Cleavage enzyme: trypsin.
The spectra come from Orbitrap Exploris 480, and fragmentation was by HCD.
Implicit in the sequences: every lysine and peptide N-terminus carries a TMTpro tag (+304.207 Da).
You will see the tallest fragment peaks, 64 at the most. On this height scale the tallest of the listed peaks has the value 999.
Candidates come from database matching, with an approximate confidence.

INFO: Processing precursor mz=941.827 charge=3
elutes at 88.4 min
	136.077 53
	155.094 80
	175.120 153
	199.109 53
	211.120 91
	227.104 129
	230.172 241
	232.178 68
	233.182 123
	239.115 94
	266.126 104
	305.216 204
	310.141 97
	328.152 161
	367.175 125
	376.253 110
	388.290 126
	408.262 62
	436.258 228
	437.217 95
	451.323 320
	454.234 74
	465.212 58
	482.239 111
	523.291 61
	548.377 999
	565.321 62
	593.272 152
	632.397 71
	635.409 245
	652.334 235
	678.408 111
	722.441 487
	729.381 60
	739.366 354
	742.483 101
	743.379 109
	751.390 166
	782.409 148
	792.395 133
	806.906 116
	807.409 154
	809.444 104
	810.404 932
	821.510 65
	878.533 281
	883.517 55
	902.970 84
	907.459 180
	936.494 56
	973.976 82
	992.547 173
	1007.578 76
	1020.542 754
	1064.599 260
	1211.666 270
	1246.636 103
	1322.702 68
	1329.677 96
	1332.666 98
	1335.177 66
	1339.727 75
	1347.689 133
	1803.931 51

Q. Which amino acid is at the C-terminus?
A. Lysine (K)

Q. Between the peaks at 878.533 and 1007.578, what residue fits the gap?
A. The gap equals 129.045 and corresponds to glutamate (E), which has a residue mass of 129.043.

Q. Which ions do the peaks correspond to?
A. 548.377: y2, 810.404: b5, 1020.542: b7, 722.441: y4, 739.366: b4, 451.323: y1, 878.533: y6, 1211.666: y9, 1064.599: y8, 635.409: y3, 652.334: b3, 436.258: b1, 305.216: cleaved tag, 907.459: b6, 992.547: a7, 328.152: internal PET, 807.409: b12 2+ M+1, 593.272: internal PETHQ, 782.409: a5, 1347.689: b10, 792.395: b5-H2O, 227.104: internal PE, 367.175: internal THQ, 806.906: b12 2+, 266.126: internal HQ, 1246.636: b9, 310.141: internal PET-H2O, 1329.677: b10-H2O, 239.115: internal TH, 211.120: internal TH-CO, 1007.578: y7, 1339.727: y10, 1322.702: y10-NH3, 821.510: y5, 408.262: a1, 523.291: b2, 465.212: internal PETH, 199.109: internal PE-CO, 1803.931: y14

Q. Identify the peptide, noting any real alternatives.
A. MSESAPLPETHQFGEGVSSPK
Estimated probability: 99%

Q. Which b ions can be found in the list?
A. b1, b2, b3, b4, b5, b6, b7, b9, b10 and b12.

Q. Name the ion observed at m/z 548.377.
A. At m/z 548.377 the ion is y2, which denotes the last 2 residues (PK), charge 1+.